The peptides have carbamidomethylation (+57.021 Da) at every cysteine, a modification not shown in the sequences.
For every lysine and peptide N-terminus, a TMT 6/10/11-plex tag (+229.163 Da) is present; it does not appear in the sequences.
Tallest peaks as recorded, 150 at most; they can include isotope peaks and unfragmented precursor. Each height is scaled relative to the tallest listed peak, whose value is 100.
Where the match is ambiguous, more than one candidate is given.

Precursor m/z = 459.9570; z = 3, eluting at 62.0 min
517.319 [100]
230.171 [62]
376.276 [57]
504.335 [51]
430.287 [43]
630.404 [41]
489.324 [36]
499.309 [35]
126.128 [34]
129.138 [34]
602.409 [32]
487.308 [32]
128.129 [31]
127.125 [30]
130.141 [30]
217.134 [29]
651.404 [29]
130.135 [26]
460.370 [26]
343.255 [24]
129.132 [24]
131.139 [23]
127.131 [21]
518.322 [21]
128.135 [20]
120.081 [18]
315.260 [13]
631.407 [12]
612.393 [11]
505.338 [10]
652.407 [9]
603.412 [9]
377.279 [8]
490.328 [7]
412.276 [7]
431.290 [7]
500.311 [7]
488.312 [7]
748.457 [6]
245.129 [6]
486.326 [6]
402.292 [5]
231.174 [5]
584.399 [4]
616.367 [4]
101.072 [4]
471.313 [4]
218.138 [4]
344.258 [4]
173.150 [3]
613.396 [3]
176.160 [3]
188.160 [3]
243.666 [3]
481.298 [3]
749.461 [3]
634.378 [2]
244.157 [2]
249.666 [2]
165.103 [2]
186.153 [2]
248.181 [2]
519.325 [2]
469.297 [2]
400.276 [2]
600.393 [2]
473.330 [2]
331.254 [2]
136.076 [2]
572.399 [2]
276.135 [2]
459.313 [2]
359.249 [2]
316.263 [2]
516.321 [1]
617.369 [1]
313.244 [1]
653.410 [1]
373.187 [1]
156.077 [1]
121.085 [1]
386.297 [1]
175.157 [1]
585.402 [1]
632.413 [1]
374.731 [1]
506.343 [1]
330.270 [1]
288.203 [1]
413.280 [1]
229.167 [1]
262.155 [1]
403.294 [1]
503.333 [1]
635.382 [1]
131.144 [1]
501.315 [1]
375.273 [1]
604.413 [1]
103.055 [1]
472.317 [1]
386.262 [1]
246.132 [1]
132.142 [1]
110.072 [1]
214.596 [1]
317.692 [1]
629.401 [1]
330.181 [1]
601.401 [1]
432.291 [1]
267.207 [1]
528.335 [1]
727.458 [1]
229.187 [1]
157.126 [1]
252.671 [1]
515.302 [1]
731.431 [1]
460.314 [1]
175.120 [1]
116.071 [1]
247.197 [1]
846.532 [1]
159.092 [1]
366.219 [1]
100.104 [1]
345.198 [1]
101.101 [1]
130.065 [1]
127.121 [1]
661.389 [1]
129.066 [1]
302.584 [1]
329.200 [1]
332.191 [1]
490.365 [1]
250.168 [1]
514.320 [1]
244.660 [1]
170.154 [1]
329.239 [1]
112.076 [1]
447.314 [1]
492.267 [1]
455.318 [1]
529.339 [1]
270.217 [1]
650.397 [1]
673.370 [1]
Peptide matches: {"LSSLPFQK": "99%"}
PTMs: only the fixed ones; Chemical formula: C59[13C]8H110N12[15N]2O16; Calculated mass: 1376.8433 Da; Bond coverage: 7 of 7; Precursor neutral mass: 1376.849 Da
Peak assignments: 376.28 [y1 +K], 504.34 [y2 +Q], 252.67 [y2++], 651.40 [y3 +F], 748.46 [y4 +P], 374.73 [y4++], 343.26 [b1 +L], 430.29 [b2 +S], 517.32 [b3 +S], 630.40 [b4 +L], 727.46 [b5 +P], 359.25 [y1-NH3], 486.33 [y2-H2O], 487.31 [y2-NH3], 244.16 [y2-NH3++], 634.38 [y3-NH3], 317.69 [y3-NH3++], 731.43 [y4-NH3], 366.22 [y4-NH3++], 412.28 [b2-H2O], 499.31 [b3-H2O], 612.39 [b4-H2O], 315.26 [a1], 402.29 [a2], 489.32 [a3], 602.41 [a4], 217.13 [internal-PF-CO], 245.13 [internal-PF], 276.14 [internal-FQ], 373.19 [internal-PFQ], 101.07 [imm Q], 120.08 [imm F], 230.17 [intact tag], 126.13 [tag reporter], 127.12 [tag reporter], 127.13 [tag reporter], 127.13 [tag reporter], 128.13 [tag reporter], 128.14 [tag reporter], 129.13 [tag reporter], 129.14 [tag reporter], 130.14 [tag reporter], 130.14 [tag reporter], 131.14 [tag reporter], 131.14 [tag reporter], 121.09 [imm F iso1], 132.14 [tag reporter iso1], 218.14 [internal-PF-CO iso1], 231.17 [intact tag iso1], 244.66 [y2-NH3++ iso1], 246.13 [internal-PF iso1], 316.26 [a1 iso1], 344.26 [b1 iso1], 377.28 [y1 iso1], 403.29 [a2 iso1], 413.28 [b2-H2O iso1], 431.29 [b2 iso1], 432.29 [b2 iso2], 488.31 [y2-NH3 iso1], 490.33 [a3 iso1], 500.31 [b3-H2O iso1], 501.32 [b3-H2O iso2], 505.34 [y2 iso1], 506.34 [y2 iso2], 518.32 [b3 iso1], 519.33 [b3 iso2], 603.41 [a4 iso1], 604.41 [a4 iso2], 613.40 [b4-H2O iso1], 631.41 [b4 iso1], 632.41 [b4 iso2], 635.38 [y3-NH3 iso1], 652.41 [y3 iso1], 653.41 [y3 iso2], 749.46 [y4 iso1]

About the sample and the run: The sample was sourced from Mus musculus. Conditions of this sample: material: skeletal muscle. Enzyme: trypsin. The instrument used was Q Exactive HF.